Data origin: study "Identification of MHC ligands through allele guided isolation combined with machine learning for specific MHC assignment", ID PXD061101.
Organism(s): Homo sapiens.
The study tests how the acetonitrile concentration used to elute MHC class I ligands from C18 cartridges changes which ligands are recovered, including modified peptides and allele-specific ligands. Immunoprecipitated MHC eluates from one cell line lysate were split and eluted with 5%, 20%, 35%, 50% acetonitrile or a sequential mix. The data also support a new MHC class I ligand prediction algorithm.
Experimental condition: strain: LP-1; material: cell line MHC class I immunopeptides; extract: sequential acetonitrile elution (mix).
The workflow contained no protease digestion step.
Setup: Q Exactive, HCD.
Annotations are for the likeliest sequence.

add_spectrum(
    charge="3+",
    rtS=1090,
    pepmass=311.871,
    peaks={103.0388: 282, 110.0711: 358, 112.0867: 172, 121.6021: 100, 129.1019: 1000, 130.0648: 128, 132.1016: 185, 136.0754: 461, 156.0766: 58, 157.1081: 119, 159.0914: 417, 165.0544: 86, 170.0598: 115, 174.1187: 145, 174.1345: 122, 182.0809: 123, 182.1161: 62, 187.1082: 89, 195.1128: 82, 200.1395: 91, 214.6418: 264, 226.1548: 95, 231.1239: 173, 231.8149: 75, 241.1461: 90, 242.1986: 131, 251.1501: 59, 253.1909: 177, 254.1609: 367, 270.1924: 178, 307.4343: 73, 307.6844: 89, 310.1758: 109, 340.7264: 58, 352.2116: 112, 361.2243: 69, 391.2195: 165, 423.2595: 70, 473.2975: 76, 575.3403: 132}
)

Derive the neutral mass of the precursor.
It comes to 932.591 Da, via (m/z − 1.00728) × 3.

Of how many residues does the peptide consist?
The peptide is 8 residues long.

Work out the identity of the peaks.
y1 +L = 132.1016, y6++ = 340.7264, b2 +RP = 254.1609, b3 +H = 391.2195, b5 +LA = 575.3403, b3-H2O++ = 187.1082, imm(H) = 110.0711, imm(R-NH3) = 112.0867

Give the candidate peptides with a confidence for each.
RPHLAKVL, firm

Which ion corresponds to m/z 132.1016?
m/z 132.1016 = y1; the last residue (L), charge 1+.

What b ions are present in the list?
b2, b3 and b5.